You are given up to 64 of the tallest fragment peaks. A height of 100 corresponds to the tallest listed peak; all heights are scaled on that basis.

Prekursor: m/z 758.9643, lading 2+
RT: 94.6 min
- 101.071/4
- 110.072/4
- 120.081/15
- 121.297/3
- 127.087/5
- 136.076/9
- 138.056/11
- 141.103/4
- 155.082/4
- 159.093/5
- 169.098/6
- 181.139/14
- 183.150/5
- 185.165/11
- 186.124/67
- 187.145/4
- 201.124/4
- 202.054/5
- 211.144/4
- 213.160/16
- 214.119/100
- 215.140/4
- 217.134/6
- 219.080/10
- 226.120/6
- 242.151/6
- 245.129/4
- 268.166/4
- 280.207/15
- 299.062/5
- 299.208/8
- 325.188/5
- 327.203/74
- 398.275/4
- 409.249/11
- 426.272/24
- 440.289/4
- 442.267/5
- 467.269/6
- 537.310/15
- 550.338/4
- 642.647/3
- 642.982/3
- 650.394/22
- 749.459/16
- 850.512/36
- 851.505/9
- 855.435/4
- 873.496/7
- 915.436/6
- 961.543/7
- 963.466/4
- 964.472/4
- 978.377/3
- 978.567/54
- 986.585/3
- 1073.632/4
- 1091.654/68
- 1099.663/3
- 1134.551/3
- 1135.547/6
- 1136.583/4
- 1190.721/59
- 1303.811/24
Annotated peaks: y1 = 181.14; y2 = 280.21; y3 = 409.25; y4 = 537.31; y5 = 650.39; y6 = 749.46; y7 = 850.51; y8 = 978.57; y9 = 1091.65; y10 = 1190.72; y11 = 1303.81; b2 = 214.12; b3 = 327.20; b4 = 426.27; y8-NH3 = 961.54; a2 = 186.12; a3 = 299.21; a4 = 398.28; internal VI-CO = 185.17; internal TV = 201.12; internal VI = 213.16; internal LQ = 242.15; internal VLQT = 442.27; immonium Q = 101.07
Rank 1: NVIVLQTVLQEVR[Label:13C(6)] 0.99
Formula: C61[13C]6H119N19O20 | Monoisotopic mass: 1515.9080 Da | Precursor mass error: +4.0 ppm | Intensity explained: 76% | Cleavages seen: 11 of 12 | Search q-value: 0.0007 | From protein: Exosome complex exonuclease RRP44 (DIS3, Q9Y2L1) | Neutral mass: 1515.914 Da

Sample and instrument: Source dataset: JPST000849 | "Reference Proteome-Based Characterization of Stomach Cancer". The sample was prepared from Homo sapiens. Sample details: strain: SNU-1; material: cells; health: stomach cancer; fraction: fraction 7. Digestion of the proteins employed trypsin. Mass spectrometer Q Exactive, fragmentation HCD.